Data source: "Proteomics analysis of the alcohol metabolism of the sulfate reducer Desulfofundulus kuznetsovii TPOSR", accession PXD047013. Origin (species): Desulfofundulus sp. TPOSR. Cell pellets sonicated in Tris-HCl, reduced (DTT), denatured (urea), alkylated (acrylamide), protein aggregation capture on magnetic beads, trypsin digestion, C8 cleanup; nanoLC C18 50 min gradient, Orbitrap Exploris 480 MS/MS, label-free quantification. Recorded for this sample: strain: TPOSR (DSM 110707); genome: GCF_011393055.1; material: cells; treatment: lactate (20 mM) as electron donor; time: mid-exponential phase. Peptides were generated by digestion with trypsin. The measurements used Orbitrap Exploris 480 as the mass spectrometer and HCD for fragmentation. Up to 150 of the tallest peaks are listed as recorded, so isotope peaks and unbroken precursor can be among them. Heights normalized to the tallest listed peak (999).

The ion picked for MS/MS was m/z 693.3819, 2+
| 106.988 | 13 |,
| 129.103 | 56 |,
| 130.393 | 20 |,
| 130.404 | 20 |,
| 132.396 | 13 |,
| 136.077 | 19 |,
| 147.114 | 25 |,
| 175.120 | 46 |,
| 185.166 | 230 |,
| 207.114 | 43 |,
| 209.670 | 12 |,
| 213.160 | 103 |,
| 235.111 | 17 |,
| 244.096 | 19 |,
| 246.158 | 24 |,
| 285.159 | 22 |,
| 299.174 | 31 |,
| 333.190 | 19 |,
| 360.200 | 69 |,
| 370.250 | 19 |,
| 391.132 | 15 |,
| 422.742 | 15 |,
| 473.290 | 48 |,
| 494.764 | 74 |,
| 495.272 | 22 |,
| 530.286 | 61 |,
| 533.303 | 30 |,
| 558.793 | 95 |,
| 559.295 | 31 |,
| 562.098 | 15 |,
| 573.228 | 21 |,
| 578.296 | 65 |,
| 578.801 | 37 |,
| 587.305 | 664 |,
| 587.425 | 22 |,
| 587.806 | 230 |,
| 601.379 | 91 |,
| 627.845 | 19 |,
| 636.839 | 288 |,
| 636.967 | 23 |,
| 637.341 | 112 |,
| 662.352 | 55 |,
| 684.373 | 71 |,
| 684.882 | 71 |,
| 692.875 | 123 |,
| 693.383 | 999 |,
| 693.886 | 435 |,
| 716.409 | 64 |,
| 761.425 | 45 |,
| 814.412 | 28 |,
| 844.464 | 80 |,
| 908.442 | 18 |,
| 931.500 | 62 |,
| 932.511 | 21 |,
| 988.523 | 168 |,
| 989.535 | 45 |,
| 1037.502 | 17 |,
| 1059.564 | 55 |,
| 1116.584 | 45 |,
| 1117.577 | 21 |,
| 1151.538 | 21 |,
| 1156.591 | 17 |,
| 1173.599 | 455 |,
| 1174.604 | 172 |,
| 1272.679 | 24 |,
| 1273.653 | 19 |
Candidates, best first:
1. IVGGAGSQDKINAR	very strong, 99%
Modifications: none
Formula: C57H100N20O20
Calculated monoisotopic mass: 1384.7423 Da
Precursor error: +5.0 ppm
Matched intensity: 85%
Peptide ends: one end was not made by the enzyme
Interpreted peaks:
175.12: y1
185.17: a2
213.16: b2
244.10: int. QD
246.16: y2
285.16: int. VGGA
299.17: int. INA
360.20: y3
422.74: y7^2
473.29: y4
494.76: y9^2
530.29: y10^2
558.79: y11^2
559.30: y11^2+i
578.30: y12-H2O^2
578.80: y12-H2O^2+i
587.31: y12^2
587.81: y12^2+i
601.38: y5
627.85: y13-H2O^2
636.84: y13^2
637.34: y13^2+i
684.37: precursor-H2O^2
693.38: precursor^2
693.89: precursor^2+i
716.41: y6
844.46: y7
931.50: y8
932.51: y8+i
988.52: y9
1059.56: y10
1116.58: y11
1156.59: y12-NH3
1173.60: y12
1174.60: y12+i
1272.68: y13